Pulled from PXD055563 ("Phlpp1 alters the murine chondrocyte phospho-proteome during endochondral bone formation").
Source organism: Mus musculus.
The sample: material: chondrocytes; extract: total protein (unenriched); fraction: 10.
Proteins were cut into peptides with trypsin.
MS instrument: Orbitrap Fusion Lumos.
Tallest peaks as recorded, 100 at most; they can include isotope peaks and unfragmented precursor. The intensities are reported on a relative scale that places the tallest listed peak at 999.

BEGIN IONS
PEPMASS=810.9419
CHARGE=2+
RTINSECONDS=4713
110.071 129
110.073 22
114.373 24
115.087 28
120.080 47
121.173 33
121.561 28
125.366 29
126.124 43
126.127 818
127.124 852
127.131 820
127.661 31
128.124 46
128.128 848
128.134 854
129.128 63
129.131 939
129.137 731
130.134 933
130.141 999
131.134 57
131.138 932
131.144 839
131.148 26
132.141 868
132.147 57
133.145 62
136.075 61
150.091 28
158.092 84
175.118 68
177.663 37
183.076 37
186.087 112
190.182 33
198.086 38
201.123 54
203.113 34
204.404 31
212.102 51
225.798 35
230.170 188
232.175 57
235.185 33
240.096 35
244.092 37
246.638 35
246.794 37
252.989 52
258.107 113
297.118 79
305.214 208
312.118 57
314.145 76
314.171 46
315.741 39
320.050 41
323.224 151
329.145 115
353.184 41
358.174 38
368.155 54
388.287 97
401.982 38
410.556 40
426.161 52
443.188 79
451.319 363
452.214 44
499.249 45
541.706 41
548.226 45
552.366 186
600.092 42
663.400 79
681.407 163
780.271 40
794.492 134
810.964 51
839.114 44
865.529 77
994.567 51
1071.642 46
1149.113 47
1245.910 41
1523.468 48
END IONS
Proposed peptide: NAQEALEAIETK(tmtpro) [firm, 99%]
Modified residues: a TMTpro tag on K12
Elemental formula: C63[13C]7H118N16[15N]2O25
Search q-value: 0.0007
Source protein: Exportin-T (Xpot, Q9CRT8)
Protein positions: 318-329
What each peak is:
126.124 reporter
126.127 reporter
127.124 reporter
127.131 reporter
128.124 reporter
128.128 reporter
128.134 reporter
129.128 reporter
129.131 reporter
129.137 reporter
130.134 reporter
130.141 reporter
131.134 reporter
131.138 reporter
131.144 reporter
131.148 reporter
132.141 reporter
132.147 reporter
133.145 reporter
158.092 a2
186.087 b2
297.118 b3-NH3
305.214 whole tag
314.145 b3
314.171 int(EAL)
329.145 int(AQE)
426.161 b4-NH3
443.188 b4
451.319 y1
552.366 y2
663.400 y3-H2O
681.407 y3
794.492 y4
865.529 y5
994.567 y6